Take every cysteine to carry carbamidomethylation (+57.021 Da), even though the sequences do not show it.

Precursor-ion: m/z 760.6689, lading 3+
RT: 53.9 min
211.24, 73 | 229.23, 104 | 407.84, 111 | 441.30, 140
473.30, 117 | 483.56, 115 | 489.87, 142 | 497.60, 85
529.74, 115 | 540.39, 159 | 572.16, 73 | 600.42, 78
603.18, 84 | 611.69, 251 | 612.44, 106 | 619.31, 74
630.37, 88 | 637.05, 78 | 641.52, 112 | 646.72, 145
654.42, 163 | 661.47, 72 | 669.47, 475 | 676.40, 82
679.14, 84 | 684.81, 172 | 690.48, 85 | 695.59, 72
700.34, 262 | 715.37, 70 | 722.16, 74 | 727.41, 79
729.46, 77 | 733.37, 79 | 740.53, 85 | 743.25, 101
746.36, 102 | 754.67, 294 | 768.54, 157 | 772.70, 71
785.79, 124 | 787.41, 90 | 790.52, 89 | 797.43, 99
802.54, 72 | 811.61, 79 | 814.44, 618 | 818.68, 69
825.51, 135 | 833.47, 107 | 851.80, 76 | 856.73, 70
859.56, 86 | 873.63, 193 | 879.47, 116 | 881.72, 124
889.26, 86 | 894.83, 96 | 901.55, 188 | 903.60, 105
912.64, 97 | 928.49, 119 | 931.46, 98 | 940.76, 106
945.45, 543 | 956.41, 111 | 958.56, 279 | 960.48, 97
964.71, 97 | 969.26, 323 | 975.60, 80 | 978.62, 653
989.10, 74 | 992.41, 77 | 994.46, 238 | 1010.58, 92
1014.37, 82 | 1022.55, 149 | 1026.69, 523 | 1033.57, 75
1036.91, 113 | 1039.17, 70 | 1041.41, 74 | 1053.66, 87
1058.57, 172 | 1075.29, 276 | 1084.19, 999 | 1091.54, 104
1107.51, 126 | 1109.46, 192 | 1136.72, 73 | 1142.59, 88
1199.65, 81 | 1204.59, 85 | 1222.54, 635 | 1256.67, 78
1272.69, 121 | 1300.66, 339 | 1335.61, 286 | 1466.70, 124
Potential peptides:
1. IDDGYRLCNDLMNCVHER | firm
Mods: only the fixed ones | Formula: C92H146N30O32S3 | Theoretical neutral mass: 2278.9882 Da | Precursor mass error: -1.4 ppm | Bonds covered: 14 of 17 | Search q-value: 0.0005 | Source protein: Protein kinase C and casein kinase substrate in neurons protein 1 isoform X1 (PACSIN1, A0ABM5G786) | Neutral mass: 2278.985 Da
Identified fragments: {"211.24": "b2-H2O", "229.23": "b2", "407.84": "y6²⁺", "441.30": "y3", "473.30": "y7²⁺", "483.56": "y11³⁺", "540.39": "y4", "700.34": "y5", "715.37": "y11-H2O²⁺", "754.67": "precursor-H2O³⁺", "797.43": "y6-NH3", "814.44": "y6", "833.47": "b7", "940.76": "y14²⁺", "945.45": "y7", "969.26": "y15²⁺", "989.10": "b16²⁺", "1026.69": "y16²⁺", "1041.41": "y8-NH3", "1053.66": "b17²⁺", "1058.57": "y8", "1084.19": "y17²⁺", "1107.51": "b9", "1204.59": "b10-H2O", "1222.54": "b10", "1335.61": "b11", "1466.70": "b12"}

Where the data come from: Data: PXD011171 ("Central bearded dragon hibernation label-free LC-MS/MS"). Sample species: Pogona vitticeps. Peptides were produced with trypsin as the protease. Analysis was carried out on Orbitrap Fusion Lumos. Expect fragment mass errors of up to 0.5 m/z.